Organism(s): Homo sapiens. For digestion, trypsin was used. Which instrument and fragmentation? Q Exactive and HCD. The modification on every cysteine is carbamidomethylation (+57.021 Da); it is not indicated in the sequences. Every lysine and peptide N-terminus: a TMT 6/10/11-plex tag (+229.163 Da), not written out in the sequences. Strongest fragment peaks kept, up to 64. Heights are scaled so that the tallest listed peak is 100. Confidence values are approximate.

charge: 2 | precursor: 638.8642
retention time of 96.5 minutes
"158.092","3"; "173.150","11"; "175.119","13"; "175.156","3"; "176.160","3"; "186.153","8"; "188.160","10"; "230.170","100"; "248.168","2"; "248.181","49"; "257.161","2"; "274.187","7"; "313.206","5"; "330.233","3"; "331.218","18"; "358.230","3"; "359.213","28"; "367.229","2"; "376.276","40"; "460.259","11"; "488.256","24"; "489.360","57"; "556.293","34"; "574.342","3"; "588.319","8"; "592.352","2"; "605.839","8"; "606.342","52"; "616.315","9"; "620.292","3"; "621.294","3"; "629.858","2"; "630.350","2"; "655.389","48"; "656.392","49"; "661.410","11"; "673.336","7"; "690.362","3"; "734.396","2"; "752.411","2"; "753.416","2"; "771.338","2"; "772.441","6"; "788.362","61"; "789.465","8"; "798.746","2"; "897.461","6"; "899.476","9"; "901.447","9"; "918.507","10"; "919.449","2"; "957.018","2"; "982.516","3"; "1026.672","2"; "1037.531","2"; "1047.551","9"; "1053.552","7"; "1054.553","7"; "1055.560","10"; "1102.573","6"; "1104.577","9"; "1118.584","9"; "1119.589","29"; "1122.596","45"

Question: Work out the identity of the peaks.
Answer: y1 +K (376.276); y2 +L (489.360); y4 +GD (661.410); y5 +Q (789.465); y6 +E (918.507); b1 +E (359.213); b2 +E (488.256); b3 +Q (616.315); b4 +G (673.336); b5 +D (788.362); b6 +L (901.447); y5-NH3 (772.441); b5-NH3 (771.338); a1 (331.218); a2 (460.259); a3 (588.319); p-H2O 2+ (629.858); p-NH3 2+ (630.350); intact tag (230.170)

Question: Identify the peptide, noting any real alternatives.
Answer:
* EEQGDLK, very high, 99%

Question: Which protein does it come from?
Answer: Zinc finger MYM-type protein 4 (ZMYM4, Q5VZL5), residues 1225 to 1231.